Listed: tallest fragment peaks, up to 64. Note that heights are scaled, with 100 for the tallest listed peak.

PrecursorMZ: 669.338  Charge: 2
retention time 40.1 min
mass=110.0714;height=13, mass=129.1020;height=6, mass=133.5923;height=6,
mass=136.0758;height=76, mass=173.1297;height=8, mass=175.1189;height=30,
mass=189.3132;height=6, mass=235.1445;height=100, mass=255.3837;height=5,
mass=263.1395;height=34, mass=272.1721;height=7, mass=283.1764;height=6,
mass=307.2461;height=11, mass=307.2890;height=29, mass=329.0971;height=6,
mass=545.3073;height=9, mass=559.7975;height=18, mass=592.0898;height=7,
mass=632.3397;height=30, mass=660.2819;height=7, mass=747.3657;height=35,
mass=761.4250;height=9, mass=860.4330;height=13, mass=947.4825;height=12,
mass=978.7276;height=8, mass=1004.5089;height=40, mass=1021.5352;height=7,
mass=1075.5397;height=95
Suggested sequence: YVAGSIDSLAADR
Confidence: 99%
Alternatives: none
Mods: none | Chemical formula: C57H92N16O21 | Calculated mass: 1336.6623 Da | Intensity explained: 73% | Cleavages seen: 7 of 12 | From protein: Fructose-bisphosphate aldolase (A0A0K8RL54) | Stretches of unproven order: Y1-V2, S5-I6, L9-D12
Assigned peaks: 136.0758: immonium Y, 175.1189: y1, 235.1445: a2, 263.1395: b2, 545.3073: y5, 632.3397: y6, 747.3657: y7, 947.4825: y9, 1004.5089: y10, 1075.5397: y11

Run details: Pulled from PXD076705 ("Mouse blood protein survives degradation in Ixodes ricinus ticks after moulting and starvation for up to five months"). The sample under study is from Ixodes ricinus. Sample conditions: material: whole tick protein extract (pooled ticks). Proteolytic enzyme: trypsin. Fragmentation: HCD; instrument: Q Exactive HF.